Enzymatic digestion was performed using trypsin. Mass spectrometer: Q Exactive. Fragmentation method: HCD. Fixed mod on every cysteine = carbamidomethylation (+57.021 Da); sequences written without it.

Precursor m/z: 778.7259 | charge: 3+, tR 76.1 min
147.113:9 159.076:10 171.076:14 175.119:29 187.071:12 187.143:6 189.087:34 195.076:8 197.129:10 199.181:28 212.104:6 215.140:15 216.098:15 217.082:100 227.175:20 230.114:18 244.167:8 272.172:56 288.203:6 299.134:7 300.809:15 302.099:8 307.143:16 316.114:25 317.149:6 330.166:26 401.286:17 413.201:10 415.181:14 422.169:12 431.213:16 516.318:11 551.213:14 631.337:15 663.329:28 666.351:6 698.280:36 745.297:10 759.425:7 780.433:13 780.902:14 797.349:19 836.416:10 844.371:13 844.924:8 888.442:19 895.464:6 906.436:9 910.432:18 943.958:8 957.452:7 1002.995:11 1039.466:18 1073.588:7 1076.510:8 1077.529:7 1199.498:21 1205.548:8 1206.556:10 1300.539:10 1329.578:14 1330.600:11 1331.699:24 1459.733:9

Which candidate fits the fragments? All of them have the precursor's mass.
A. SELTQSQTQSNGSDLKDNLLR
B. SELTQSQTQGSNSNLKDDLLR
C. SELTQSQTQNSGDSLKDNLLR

Option: B; peptide: SELTQSQTQGSNSNLKDDLLR. b and y ion matches: 15 for A, 17 for B and 15 for C.

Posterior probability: 99%
Marked peaks:
ion	m/z
y1	175.12
y2	288.20
y3	401.29
y4	516.32
y5	631.34
y6	759.43
y9	1073.59
y12	1331.70
y12^2	666.35
y13	1459.73
y14^2	780.90
y15^2	844.92
y16^2	888.44
y18^2	1003.00
b2	217.08
b3	330.17
b4	431.21
y15-NH3^2	836.42
y17-NH3^2	943.96
b4-H2O	413.20
b13-H2O	1330.60
a2	189.09